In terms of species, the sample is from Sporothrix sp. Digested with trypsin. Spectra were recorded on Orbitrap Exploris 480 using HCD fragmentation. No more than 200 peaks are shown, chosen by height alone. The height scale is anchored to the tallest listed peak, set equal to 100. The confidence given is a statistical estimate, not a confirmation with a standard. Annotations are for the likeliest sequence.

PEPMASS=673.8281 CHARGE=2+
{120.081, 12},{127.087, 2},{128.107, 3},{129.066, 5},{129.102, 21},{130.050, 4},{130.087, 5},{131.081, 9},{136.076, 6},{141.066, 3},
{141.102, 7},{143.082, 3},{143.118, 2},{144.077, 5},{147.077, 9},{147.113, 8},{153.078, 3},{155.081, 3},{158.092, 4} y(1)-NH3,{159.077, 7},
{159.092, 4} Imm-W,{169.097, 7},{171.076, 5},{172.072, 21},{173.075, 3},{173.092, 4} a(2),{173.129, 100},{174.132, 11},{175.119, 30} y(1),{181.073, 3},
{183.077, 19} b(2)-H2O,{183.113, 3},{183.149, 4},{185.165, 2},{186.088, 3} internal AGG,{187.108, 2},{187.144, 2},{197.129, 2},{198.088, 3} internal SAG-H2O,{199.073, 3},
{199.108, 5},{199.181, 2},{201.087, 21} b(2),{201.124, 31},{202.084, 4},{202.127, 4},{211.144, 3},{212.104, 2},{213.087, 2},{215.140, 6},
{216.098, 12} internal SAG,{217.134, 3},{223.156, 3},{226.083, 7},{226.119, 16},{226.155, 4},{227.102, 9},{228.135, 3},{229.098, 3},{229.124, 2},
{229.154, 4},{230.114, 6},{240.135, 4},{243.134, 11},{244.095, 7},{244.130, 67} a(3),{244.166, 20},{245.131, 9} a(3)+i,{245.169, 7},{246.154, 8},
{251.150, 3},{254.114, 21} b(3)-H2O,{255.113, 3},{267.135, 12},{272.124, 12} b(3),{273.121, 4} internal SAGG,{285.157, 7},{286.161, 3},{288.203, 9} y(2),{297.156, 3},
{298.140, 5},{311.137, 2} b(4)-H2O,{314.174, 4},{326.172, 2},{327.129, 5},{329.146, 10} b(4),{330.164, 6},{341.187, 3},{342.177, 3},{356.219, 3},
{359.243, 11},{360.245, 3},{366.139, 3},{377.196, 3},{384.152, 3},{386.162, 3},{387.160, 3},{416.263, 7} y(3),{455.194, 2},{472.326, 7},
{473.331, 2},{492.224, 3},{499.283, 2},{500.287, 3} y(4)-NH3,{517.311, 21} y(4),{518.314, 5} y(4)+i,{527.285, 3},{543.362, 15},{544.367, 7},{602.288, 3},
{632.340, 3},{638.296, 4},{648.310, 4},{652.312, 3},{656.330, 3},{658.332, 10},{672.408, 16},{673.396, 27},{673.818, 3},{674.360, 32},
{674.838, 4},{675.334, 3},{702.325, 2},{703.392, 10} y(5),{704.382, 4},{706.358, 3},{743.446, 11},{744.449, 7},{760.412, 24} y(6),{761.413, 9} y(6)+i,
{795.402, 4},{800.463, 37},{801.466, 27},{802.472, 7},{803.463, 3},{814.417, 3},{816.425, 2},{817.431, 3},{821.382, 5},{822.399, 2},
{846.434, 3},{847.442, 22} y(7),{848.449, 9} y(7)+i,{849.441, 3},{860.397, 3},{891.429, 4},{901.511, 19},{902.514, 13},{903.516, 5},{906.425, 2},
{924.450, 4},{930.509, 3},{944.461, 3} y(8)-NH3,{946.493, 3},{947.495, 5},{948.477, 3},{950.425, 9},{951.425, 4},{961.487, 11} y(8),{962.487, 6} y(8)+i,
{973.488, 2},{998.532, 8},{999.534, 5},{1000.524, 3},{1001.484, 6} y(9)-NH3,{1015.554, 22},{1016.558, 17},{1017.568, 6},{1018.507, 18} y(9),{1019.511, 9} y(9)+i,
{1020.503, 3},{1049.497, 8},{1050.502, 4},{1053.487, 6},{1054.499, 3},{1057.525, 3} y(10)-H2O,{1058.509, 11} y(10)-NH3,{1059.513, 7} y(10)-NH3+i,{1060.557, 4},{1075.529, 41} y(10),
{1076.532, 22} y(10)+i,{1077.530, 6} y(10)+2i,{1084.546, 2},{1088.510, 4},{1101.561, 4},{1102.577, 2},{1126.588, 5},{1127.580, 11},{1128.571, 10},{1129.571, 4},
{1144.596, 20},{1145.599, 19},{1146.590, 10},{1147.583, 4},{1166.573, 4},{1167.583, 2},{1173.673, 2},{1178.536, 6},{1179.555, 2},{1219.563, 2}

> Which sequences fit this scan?
1. [Acetyl]-ASAGGNSGWTQLR: 99%

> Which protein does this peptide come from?
Golgi SNAP receptor complex member 1 (GOS1, A0ABP0BJH9, Sporothrix eucalyptigena), residues 2 to 14.

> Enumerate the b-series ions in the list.
b2, b3 and b4.

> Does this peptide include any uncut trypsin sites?
There are none.

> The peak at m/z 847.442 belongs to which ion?
m/z 847.442 represents y(7), namely the last 7 residues (SGWTQLR), charge 1+.